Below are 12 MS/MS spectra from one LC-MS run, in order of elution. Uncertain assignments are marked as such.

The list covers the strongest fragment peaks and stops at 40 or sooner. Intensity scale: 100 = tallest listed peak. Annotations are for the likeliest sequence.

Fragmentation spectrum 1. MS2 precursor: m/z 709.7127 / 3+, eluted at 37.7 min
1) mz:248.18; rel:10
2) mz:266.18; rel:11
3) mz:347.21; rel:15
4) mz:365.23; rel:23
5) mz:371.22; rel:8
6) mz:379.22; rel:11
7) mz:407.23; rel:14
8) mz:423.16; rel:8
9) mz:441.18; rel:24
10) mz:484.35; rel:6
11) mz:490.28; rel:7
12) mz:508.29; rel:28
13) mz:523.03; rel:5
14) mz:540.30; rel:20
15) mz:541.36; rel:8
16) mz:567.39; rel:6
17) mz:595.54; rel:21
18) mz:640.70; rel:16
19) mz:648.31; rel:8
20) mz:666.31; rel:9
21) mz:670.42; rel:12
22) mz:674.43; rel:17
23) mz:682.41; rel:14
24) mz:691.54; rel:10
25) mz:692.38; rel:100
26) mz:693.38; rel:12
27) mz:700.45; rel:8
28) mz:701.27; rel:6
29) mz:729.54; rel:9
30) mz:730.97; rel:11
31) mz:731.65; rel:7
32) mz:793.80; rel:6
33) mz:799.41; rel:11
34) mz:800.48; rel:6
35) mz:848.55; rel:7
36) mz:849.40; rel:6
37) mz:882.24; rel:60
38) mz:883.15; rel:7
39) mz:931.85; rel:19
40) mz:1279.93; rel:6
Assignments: b2-H2O at 248.18; b2 at 266.18; b3-H2O at 347.21; b3 at 365.23; y3 at 371.22; y4 at 484.35; y5 at 541.36; y11++ at 640.70; y6 at 670.42; b13++ at 729.54; b14++ at 793.80; y7 at 799.41; y7 M+1 at 800.48; b8 at 848.55; y16++ at 882.24; y17++ at 931.85
Peptide candidates: {"HKVPGTIN(+0.98)TEHLEEGLPVR": "85%"}
Elemental formula: C93H151N27O30
Measured neutral mass: 2126.116 Da

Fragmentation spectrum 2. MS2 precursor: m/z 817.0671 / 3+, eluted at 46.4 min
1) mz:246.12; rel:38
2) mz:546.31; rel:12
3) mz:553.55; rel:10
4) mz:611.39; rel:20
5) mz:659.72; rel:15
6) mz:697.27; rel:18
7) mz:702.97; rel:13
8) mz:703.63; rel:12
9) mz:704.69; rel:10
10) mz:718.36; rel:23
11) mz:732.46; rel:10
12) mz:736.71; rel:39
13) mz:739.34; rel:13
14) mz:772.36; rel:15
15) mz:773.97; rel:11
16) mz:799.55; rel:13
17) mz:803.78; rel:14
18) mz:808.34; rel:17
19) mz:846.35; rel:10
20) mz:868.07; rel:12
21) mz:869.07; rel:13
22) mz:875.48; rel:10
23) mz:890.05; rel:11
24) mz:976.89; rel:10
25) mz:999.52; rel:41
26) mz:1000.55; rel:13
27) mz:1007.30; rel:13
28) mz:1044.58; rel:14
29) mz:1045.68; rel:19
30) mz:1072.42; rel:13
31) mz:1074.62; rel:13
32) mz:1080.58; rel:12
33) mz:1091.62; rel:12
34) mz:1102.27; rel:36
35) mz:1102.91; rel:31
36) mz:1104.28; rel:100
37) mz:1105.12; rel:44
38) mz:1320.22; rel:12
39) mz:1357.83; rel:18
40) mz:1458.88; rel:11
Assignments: y2 at 246.12; y9++ at 546.31; y5 at 611.39; y11++ at 659.72; y12++ at 702.97; y20+++ at 736.71; y14++ at 773.97; y7-NH3 at 846.35; y16++ at 868.07; b10 or b19++ at 1044.58; y9-NH3 at 1074.62; y9 at 1091.62; b20++ at 1102.27; y20++ at 1104.28; b13 at 1357.83
Peptide candidates: {"KLPIFDGMAASPEPMHDIHDAR as its M+1 isotope": "90%"}
Elemental formula: C107H166N30O32S2
From protein: Aconitate hydratase (acnA, U1GJL3)
Measured neutral mass: 2448.179 Da (M+1 peak)

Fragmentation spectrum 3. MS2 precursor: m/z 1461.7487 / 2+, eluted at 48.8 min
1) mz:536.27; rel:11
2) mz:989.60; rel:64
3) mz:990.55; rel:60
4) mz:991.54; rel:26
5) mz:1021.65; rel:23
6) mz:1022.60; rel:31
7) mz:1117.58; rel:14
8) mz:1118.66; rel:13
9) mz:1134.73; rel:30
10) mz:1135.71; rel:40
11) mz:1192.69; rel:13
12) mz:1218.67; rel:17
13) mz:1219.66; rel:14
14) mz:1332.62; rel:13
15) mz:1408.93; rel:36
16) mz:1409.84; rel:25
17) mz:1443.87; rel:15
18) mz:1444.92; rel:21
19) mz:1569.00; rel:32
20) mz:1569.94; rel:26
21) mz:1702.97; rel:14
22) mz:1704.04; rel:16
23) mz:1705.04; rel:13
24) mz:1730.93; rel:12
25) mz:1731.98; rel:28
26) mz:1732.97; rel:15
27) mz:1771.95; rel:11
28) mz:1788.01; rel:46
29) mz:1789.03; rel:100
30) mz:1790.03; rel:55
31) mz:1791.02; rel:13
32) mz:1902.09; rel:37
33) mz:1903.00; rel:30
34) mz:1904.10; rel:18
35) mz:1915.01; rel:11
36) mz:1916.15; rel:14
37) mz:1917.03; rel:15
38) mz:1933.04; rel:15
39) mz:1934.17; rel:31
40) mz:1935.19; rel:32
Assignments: y4 at 536.27; b10 at 1021.65; b11-NH3 at 1117.58; y9 at 1118.66; b11 at 1134.73; y10 at 1219.66; y11 at 1332.62; y12-NH3 at 1443.87; b15-H2O at 1444.92; b17 at 1704.04; b17 M+1 at 1705.04; y15 at 1731.98; y15 M+1 at 1732.97; y16-NH3 at 1771.95; b18-NH3 at 1788.01; y16 at 1789.03; y16 M+1 at 1790.03; y17 at 1902.09; y17 M+1 at 1903.00; b19 at 1933.04
Peptide candidates: {"IVLQASSNAHLGPSSQLTQPQ(+0.98)VEEMTR": "55%", "IVLQASSNAHLGPSSQLTQPQVEEMTR as its M+1 isotope": "20%", "IVLQASSNAHLGPSSQLTQ(+0.98)PQVEEMTR": "10%"}
Deamidation and a 13C precursor both add about 1 Da.
From protein: YbjN domain-containing protein (L860_07950, A0A9X5LTS2)
Measured neutral mass: 2921.483 Da

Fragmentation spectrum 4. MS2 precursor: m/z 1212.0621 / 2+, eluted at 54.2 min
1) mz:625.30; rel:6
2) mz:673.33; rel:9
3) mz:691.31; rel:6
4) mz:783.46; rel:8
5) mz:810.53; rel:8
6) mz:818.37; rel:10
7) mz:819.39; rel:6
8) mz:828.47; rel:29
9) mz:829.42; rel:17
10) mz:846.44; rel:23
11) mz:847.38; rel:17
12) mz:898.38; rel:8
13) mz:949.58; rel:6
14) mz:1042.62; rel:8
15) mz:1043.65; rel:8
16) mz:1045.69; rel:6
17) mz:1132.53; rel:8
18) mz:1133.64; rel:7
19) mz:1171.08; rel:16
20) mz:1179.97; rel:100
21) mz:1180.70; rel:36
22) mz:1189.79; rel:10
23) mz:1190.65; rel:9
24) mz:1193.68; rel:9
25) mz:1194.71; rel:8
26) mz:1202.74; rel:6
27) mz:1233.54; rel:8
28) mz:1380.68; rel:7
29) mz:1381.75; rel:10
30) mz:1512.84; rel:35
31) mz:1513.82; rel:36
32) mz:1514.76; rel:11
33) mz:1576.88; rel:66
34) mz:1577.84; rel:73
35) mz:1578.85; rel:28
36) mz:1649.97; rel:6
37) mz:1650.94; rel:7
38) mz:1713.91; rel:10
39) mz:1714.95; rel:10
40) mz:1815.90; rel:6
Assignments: y5 at 625.30; a7 at 818.37; b7-H2O at 828.47; b7-H2O M+1 at 829.42; b7 at 846.44; y8 at 898.38; b9 at 1042.62; y9 at 1045.69; y10 at 1132.53; y10 M+1 at 1133.64; b10 at 1189.79; b10 M+1 at 1190.65; precursor-H2O++ at 1202.74; y11 at 1233.54; y12 at 1380.68; y14 at 1576.88; y14 M+1 at 1577.84; y15 at 1713.91; y15 M+1 at 1714.95
Peptide candidates: {"TTEYLTHPVFTSFGSETAM(+15.99)MR as its M+1 isotope": "45%", "TTEYLTHPVFTSFGSETAMM(+15.99)R as its M+1 isotope": "45%"}
Too few site-determining ions to place the modification firmly.
From protein: Glycine dehydrogenase (decarboxylating) (gcvP, A0A9X5LVM4)
Measured neutral mass: 2422.110 Da (M+1 peak)

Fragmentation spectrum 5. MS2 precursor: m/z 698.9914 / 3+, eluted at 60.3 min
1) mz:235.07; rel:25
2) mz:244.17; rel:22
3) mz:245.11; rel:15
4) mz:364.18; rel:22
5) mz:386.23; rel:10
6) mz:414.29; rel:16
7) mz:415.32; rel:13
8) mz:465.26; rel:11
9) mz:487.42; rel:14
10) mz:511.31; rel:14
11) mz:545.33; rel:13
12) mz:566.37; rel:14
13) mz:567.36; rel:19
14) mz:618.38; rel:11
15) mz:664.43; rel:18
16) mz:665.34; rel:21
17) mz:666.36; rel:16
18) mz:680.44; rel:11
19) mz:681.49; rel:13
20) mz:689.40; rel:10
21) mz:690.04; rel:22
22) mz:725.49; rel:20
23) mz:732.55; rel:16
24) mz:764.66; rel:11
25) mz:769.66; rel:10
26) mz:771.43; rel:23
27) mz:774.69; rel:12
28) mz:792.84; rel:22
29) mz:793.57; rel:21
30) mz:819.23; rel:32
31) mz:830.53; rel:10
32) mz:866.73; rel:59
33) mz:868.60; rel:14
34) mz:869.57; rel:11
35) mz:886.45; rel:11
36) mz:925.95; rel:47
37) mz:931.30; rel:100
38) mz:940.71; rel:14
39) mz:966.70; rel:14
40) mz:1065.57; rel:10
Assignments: b2 at 235.07; b3 at 364.18; y7++ at 386.23; y9++ at 487.42; b4 at 511.31; y5 at 567.36; y11++ at 618.38; y13++ or b13++ at 764.66; y7 at 771.43; y14++ at 792.84; b14++ at 793.57; y15++ at 866.73; y8 at 886.45; y16++ at 931.30; y17++ at 966.70
Peptide candidates: {"YAEFGEYYVSN(+0.98)GFGVVHR": "99%"}
Elemental formula: C98H131N23O29
From protein: Phosphoglycerate kinase (pgk, U1F9C7)
Measured neutral mass: 2093.952 Da

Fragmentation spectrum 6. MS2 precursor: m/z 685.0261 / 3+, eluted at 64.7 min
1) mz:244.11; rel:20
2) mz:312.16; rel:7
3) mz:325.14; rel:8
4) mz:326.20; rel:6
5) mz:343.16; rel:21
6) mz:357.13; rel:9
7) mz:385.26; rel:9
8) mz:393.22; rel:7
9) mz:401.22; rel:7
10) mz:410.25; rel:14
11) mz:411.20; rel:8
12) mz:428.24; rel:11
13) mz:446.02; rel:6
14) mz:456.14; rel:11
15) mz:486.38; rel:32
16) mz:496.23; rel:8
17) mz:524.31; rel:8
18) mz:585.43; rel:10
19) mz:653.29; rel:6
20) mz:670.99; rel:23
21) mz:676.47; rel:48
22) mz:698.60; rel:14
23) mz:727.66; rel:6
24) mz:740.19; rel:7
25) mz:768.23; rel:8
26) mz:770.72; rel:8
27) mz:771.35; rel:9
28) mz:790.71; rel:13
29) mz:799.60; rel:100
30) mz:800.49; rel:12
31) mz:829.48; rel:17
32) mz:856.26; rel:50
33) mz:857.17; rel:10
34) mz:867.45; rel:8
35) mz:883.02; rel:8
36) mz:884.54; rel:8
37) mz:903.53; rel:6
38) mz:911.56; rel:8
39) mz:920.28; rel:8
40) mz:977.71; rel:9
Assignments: y2 at 312.16; b3-H2O at 325.14; b3 at 343.16; a4 at 428.24; b4 at 456.14; y12++ at 670.99; y13++ at 727.66; y14++ at 771.35; y15++ at 799.60; y16++ at 856.26; y17++ at 920.28; y18++ at 977.71
Peptide candidates: {"VN(+0.98)QIGSLSETIDAVELAHR": "65%", "VNQ(+0.98)IGSLSETIDAVELAHR": "30%"}
Too few site-determining ions to place the modification firmly.
From protein: Enolase (eno, U1F899)
Measured neutral mass: 2052.056 Da

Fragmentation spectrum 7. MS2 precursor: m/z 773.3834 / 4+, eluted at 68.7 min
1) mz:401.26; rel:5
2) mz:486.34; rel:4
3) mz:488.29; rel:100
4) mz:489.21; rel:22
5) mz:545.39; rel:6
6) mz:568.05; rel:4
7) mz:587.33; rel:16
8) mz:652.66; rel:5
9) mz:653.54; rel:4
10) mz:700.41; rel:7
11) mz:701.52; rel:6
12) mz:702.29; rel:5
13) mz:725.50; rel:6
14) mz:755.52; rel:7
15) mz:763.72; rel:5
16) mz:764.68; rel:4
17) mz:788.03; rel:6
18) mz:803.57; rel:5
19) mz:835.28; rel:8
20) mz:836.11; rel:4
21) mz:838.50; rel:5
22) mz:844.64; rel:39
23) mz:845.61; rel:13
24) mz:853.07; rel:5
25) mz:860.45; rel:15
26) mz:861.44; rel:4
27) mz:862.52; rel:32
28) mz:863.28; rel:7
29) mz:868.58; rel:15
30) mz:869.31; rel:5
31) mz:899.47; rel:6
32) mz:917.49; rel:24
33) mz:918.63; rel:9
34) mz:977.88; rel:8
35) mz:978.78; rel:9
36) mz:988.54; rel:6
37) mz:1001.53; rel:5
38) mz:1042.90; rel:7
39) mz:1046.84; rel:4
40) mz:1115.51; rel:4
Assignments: y4 at 488.29; y4 M+1 at 489.21; y5 at 587.33; b14++ at 788.03; b24+++ or b15-H2O++ at 835.28; b15++ at 844.64; y8 at 860.45; y8 M+1 at 861.44; b25+++ at 868.58; y9-H2O at 899.47; y9 at 917.49; y9 M+1 at 918.63; b21++ at 1115.51
Peptide candidates: {"HDVVDVNPHTLMTDIPGIFAGGDTVPSER as its M+1 isotope": "90%"}
Elemental formula: C134H209N37O45S
Measured neutral mass: 3089.504 Da (M+1 peak)

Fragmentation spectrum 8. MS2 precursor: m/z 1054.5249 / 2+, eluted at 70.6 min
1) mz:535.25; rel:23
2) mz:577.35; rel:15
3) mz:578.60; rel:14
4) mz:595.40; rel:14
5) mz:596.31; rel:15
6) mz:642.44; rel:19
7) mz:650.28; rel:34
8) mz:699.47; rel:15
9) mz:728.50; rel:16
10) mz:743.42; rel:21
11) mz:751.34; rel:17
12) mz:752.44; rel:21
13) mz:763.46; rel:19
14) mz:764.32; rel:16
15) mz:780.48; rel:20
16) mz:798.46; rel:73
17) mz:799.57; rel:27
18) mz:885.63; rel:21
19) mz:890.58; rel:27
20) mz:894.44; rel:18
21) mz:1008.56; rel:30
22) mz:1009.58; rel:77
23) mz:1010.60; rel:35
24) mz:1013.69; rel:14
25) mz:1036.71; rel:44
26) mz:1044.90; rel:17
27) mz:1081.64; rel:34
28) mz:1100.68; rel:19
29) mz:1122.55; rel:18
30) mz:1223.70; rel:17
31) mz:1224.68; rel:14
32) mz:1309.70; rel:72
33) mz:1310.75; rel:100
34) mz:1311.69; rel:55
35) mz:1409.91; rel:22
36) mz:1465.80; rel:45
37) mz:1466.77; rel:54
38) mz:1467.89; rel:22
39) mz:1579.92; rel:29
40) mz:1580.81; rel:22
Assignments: y4 at 535.25; b6 at 642.44; y5 at 650.28; b7 at 699.47; y6 at 763.46; b8-H2O at 780.48; b8 at 798.46; b8 M+1 at 799.57; b9 at 885.63; y7 at 894.44; y8 at 1009.58; y8 M+1 at 1010.60; b11-H2O at 1081.64; y9 at 1122.55; y10 at 1223.70; y10 M+1 at 1224.68; y11 at 1310.75; y11 M+1 at 1311.69; y12 at 1409.91; y13 at 1466.77; y13 M+1 at 1467.89; y14 at 1579.92; y14 M+1 at 1580.81
Peptide candidates: {"GETQILGVSTLN(+0.98)MLDMEQK": "90%"}
Elemental formula: C88H150N22O33S2
From protein: Polyribonucleotide nucleotidyltransferase (pnp, U1F923)
Measured neutral mass: 2107.035 Da

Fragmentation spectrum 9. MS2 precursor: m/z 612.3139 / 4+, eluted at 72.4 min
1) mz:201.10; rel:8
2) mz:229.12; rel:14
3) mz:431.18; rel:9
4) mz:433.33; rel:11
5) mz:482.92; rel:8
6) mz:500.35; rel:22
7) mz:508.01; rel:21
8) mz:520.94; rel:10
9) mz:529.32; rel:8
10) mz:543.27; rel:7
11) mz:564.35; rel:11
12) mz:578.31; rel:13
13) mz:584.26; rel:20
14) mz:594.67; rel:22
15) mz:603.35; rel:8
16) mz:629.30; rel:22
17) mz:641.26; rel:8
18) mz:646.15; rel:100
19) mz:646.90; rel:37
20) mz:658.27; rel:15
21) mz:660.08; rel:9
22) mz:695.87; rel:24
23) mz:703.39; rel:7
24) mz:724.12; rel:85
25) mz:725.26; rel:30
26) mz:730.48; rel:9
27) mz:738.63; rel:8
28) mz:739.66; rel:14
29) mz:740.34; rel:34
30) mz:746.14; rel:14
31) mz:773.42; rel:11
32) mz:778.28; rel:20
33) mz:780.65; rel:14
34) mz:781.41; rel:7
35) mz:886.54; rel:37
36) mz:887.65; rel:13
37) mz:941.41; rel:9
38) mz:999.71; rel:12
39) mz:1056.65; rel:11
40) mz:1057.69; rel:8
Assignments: a2 at 201.10; b2 at 229.12; y11+++ at 431.18; y13+++ at 482.92; b8++ at 500.35; y9++ at 508.01; y14+++ at 520.94; y10++ at 564.35; b10++ at 578.31; y11++ at 646.15; b5 at 658.27; b11++ at 660.08; y13++ at 724.12; y7 at 773.42; y20+++ at 778.28; y14++ at 780.65; b7 at 886.54; b7 M+1 at 887.65; b8 at 999.71; b9 at 1056.65; b9 M+1 at 1057.69
Peptide candidates: {"IDWKDLDLGVYLLQETDSHGK as its M+1 isotope": "95%"}
Elemental formula: C110H169N27O36
From protein: Uncharacterized protein (L860_00850, A0A9X5LUT5)
Measured neutral mass: 2445.226 Da (M+1 peak)

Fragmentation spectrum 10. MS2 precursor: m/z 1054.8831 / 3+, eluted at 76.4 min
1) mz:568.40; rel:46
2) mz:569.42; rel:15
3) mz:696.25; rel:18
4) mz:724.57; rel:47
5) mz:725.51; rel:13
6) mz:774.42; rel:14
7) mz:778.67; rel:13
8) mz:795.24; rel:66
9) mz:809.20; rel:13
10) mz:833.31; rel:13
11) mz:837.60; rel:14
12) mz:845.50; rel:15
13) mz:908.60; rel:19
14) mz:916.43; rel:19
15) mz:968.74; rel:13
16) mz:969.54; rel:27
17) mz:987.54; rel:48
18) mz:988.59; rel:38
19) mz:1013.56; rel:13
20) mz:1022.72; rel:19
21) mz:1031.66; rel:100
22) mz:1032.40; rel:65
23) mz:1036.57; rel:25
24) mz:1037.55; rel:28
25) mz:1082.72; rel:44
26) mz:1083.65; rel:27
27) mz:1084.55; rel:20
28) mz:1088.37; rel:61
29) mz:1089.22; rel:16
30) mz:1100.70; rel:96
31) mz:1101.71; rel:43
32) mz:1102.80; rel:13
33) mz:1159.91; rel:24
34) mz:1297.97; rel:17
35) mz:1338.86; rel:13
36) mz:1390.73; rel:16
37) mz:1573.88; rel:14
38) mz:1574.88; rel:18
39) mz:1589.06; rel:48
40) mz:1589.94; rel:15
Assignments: y5 at 568.40; y5 M+1 at 569.42; y14++ at 696.25; y7 at 724.57; y7 M+1 at 725.51; b8 at 774.42; b17-H2O++ at 778.67; y16++ at 795.24; y8 at 837.60; b9 at 845.50; y9 at 908.60; b10 at 916.43; b11-H2O at 969.54; b11 at 987.54; b11 M+1 at 988.59; y21-H2O++ at 1022.72; y21++ at 1031.66; b12-H2O at 1082.72; b12-H2O M+1 at 1083.65; y22++ at 1088.37; b12 at 1100.70; b12 M+1 at 1101.71; b28++ at 1297.97; y14 at 1390.73; b17 at 1573.88; y16 at 1589.06; y16 M+1 at 1589.94
Peptide candidates: {"TAVAW(+15.99)GTAAAALPGSTMPTPAQADAIGVSLVHL as its M+1 isotope": "90%"}
Elemental formula: C140H225N37O44S
Measured neutral mass: 3161.627 Da (M+1 peak)

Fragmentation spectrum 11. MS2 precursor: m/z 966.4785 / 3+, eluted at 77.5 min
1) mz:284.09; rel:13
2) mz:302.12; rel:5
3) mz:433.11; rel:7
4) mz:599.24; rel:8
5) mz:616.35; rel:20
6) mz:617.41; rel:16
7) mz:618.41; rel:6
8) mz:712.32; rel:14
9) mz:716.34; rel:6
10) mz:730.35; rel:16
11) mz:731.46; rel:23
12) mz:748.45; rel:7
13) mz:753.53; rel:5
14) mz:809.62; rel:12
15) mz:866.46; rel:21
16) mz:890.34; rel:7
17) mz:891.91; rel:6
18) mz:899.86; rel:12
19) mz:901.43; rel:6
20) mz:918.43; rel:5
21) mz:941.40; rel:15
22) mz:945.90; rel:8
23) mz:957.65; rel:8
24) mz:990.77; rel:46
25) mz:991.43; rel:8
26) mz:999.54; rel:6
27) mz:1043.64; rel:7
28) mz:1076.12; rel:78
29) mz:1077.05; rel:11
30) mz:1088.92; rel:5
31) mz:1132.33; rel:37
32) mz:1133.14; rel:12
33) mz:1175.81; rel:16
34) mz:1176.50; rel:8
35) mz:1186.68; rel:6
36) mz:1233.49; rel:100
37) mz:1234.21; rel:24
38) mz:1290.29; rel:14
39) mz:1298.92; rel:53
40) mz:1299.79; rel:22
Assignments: b3-H2O at 284.09; b3 at 302.12; b4 at 433.11; y6-NH3 at 599.24; y6 at 616.35; b7-NH3 at 730.35; y7 at 731.46; y15++ at 809.62; y24+++ at 866.46; b17++ at 918.43; y17++ at 941.40; y18++ at 990.77; b10-NH3 at 999.54; y20++ at 1076.12; y11 at 1175.81; y22++ at 1176.50; y23++ at 1233.49; y24++ at 1298.92
Peptide candidates: {"DSVMNSIGIVTYLN(+0.98)DVIGHHN(+0.98)GDLVGR": "50%", "DSVMN(+0.98)SIGIVTYLNDVIGHHN(+0.98)GDLVGR": "15%"}
Too few site-determining ions to place the modification firmly.
Measured neutral mass: 2896.414 Da

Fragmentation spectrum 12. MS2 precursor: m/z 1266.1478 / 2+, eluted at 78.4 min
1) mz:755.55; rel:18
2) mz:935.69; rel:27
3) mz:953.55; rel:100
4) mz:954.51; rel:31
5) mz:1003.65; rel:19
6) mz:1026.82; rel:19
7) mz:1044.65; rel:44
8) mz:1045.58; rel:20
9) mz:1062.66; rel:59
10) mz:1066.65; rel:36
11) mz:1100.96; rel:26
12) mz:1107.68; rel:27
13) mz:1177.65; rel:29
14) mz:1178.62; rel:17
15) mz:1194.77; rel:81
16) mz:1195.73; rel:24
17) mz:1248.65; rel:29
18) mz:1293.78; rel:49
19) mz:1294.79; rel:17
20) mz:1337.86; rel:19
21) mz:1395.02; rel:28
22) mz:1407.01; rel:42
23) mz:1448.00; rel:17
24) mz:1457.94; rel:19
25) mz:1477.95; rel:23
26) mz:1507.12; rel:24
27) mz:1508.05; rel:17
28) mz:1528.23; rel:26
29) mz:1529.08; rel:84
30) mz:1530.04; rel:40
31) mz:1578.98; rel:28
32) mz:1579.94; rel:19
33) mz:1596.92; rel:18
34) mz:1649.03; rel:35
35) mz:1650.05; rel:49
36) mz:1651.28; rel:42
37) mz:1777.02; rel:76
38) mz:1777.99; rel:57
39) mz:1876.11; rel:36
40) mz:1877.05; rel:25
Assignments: b8 at 755.55; y9 at 953.55; y9 M+1 at 954.51; y21++ at 1044.65; y10 at 1066.65; b13-H2O at 1107.68; y11-NH3 at 1177.65; y11-NH3 M+1 at 1178.62; y11 at 1194.77; y11 M+1 at 1195.73; y12 at 1293.78; y12 M+1 at 1294.79; b15 at 1337.86; y13 at 1407.01; b16-H2O at 1448.00; y14 at 1477.95; b17 at 1578.98; b17 M+1 at 1579.94; y16 at 1649.03; y18 at 1777.02; y18 M+1 at 1777.99; y19 at 1876.11; y19 M+1 at 1877.05
Peptide candidates: {"EAAN(+0.98)GLVVGAGNALVQIGSETDFVAK": "75%"}
Measured neutral mass: 2530.281 Da

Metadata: The origin of the sample is Cutibacterium granulosum DSM 20700. Digestion was done with trypsin. The peptide ions were fragmented by CID; the mass spectrometer was Orbitrap Fusion Lumos. Fragment masses are of low resolution, good to about 0.5 m/z.